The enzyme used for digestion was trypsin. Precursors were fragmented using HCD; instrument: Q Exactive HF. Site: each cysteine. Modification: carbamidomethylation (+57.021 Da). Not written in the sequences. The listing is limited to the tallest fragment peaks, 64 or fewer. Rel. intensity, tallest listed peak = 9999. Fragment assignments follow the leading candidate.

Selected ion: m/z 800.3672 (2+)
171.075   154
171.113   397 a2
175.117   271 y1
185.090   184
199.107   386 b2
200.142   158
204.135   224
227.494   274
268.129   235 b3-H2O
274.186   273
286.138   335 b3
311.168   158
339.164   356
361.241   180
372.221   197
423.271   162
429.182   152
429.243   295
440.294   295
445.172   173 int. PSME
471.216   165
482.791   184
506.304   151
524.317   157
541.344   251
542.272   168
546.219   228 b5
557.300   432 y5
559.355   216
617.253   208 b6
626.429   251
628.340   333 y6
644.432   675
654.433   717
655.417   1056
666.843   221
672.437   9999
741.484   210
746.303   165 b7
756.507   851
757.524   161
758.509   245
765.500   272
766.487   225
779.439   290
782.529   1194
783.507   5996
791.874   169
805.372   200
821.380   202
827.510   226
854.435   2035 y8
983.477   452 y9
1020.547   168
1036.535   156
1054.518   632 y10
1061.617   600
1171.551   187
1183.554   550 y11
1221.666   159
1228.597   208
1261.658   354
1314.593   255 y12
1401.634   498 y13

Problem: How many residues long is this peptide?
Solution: It has 15 residues.

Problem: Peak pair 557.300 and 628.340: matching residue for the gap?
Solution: They sit 71.040 apart, and that matches alanine (A) (residue mass 71.037).

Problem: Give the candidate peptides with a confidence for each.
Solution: TPSMEAEPEAPSPTR 0.99

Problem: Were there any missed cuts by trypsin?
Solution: Missed cleavages: none.